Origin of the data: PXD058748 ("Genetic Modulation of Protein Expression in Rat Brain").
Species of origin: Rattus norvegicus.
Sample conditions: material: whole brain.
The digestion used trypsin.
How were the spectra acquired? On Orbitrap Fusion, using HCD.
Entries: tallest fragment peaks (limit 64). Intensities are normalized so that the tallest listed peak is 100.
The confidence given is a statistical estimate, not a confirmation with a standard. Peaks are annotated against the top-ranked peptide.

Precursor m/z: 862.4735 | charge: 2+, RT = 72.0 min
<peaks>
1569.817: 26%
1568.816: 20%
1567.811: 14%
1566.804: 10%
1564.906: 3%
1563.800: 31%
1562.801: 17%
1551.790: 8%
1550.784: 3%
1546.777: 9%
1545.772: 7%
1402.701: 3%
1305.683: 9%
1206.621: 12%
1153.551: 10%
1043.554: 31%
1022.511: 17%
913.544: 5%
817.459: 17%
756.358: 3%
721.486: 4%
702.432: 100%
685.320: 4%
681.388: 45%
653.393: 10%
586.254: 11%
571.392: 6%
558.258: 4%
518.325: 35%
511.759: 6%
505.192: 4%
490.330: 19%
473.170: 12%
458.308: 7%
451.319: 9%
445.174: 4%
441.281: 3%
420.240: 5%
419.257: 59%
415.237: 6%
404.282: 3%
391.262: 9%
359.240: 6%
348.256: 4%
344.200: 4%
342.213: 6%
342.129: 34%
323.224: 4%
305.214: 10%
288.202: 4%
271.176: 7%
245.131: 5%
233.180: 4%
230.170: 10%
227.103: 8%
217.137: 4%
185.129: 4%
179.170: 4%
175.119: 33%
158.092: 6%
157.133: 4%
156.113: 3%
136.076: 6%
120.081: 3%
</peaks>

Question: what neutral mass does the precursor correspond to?
Neutral mass = 2 × (m/z − 1.00728) = 1722.932 Da.

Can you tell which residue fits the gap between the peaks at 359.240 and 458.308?
Peak-to-peak difference 99.068; matches valine (V), residue mass 99.068.

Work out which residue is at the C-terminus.
Arginine, symbol R.

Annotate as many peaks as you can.
702.432 -> y6 | 419.257 -> b1 | 681.388 -> b3 | 518.325 -> b2 | 342.129 -> internal PED | 175.119 -> y1 | 1043.554 -> y9 | 490.330 -> a2 | 1022.511 -> b6 | 817.459 -> y7 | 1206.621 -> y10 | 473.170 -> internal PEDM | 586.254 -> internal PEDMI | 305.214 -> cleaved tag | 653.393 -> a3 | 1153.551 -> b7 | 391.262 -> a1 | 1305.683 -> y11 | 227.103 -> internal PE | 458.308 -> y4 | 271.176 -> y2-NH3 | 415.237 -> internal MIVA | 158.092 -> y1-NH3 | 359.240 -> y3 | 342.213 -> y3-NH3 | 136.076 -> immonium Y | 571.392 -> y5 | 245.131 -> internal MI | 288.202 -> y2 | 157.133 -> internal AL-CO | 217.137 -> internal MI-CO | 505.192 -> internal YPED | 185.129 -> internal AL | 344.200 -> internal MIV | 685.320 -> internal PEDMIV | 441.281 -> y4-NH3

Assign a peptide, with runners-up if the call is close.
[TMTpro]-NVYPEDMIVALR 99%

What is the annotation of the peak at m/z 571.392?
m/z 571.392 is labelled y5, which refers to the last 5 residues (IVALR), charge 1+.

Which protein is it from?
Regulation of nuclear pre-mRNA domain containing 2 (Rprd2, A0A0G2JTD1), residues 131 to 142 (other genes whose proteins hold it: 1).

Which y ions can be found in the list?
y1, y2, y3, y4, y5, y6, y7, y9, y10 and y11.

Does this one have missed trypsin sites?
No missed sites.